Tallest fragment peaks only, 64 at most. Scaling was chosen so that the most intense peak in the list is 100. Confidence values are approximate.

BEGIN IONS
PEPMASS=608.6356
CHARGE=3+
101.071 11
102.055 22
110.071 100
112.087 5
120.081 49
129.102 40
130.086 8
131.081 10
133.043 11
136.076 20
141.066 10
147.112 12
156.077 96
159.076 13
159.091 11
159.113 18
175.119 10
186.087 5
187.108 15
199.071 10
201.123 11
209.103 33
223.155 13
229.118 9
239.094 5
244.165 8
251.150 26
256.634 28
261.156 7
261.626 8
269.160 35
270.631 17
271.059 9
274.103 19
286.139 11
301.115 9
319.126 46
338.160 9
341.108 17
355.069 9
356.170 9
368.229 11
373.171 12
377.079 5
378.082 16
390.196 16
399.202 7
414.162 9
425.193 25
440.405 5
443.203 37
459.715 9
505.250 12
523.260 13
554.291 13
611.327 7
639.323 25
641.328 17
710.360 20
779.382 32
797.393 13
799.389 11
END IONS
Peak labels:
* 110.07 = imm H
* 156.08 = y(1)
* 120.08 = imm F
* 443.20 = b(4)
* 269.16 = y(2)
* 209.10 = b(2)
* 779.38 = b(8)-H2O
* 251.15 = y(2)-H2O
* 425.19 = b(4)-H2O
* 639.32 = b(6)
* 102.06 = imm E
* 710.36 = b(7)
* 274.10 = int. SGE
* 159.11 = int. SV-CO
* 270.63 = b(5)^2+
* 641.33 = y(6)
* 390.20 = b(8)-H2O^2+
* 187.11 = int. SV
* 797.39 = b(8)
* 554.29 = y(5)
* 159.08 = int. AS
* 373.17 = int. SGEV
* 505.25 = y(10)-H2O^2+
* 799.39 = y(8)
* 201.12 = int. VE-CO
* 368.23 = y(3)
* 286.14 = int. GEV
* 141.07 = int. AS-H2O
* 131.08 = int. AS-CO
* 338.16 = b(3)-H2O
* 229.12 = int. VE
* 356.17 = b(3)
* 261.63 = b(5)-H2O^2+
* 399.20 = b(8)^2+
* 611.33 = a(6)
Ranking:
1. HAFSPVASVESASGEVLH	99%
Mods: none; Formula: C80H122N22O27; Precursor mass error: -0.0 ppm; Explained intensity: 69%; Bond coverage: 13 of 17; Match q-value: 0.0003; Cleavage: one end was not made by the enzyme

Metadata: Sample origin: Rattus norvegicus. Experimental condition: method: nanoLC-MS/MS, data-dependent acquisition, label-free. For digestion, trypsin was used.